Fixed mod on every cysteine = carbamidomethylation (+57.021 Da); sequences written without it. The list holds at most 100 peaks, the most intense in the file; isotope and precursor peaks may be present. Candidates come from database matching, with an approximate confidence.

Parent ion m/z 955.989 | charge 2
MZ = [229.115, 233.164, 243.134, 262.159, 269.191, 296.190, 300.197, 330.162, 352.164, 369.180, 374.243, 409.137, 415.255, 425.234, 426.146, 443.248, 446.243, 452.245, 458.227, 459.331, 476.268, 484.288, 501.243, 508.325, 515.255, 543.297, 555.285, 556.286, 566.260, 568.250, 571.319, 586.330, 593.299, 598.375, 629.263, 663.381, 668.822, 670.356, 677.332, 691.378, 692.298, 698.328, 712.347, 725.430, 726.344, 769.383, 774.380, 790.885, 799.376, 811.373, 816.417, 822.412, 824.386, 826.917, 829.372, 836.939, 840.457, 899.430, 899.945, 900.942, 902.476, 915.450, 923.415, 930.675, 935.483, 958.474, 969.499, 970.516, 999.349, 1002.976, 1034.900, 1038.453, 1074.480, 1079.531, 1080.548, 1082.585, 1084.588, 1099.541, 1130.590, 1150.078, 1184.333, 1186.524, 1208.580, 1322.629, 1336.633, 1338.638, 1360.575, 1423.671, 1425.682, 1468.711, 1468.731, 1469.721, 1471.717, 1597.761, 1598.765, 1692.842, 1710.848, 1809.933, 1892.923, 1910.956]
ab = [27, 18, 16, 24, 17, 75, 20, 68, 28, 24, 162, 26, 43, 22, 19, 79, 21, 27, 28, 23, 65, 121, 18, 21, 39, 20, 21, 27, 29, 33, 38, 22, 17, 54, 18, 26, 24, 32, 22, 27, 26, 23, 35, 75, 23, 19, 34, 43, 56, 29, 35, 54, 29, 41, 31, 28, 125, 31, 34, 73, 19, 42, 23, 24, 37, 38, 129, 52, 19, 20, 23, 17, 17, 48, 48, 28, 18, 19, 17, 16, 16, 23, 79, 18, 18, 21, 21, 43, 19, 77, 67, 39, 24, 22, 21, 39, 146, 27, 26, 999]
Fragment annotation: 476.268 y4, 822.412 y7 +CSV, 935.483 y8 +L, 1079.531 y10 +GS, 1208.580 y11 +E, 1336.633 y12 +Q, 668.822 y12++, 1423.671 y13 +S, 712.347 y13++, 374.243 b3 +FII, 816.417 y15-H2O++, 958.474 b9-NH3, 233.164 a2
Potential peptides:
* FIILSQEGSLCSVSIEK at M+1, probability 0.40

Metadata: Taxon: Homo sapiens. Proteins were cut into peptides with trypsin. The data come from timsTOF Pro. Fragment m/z values are singly charged equivalents where a charge could be assigned, and as recorded otherwise.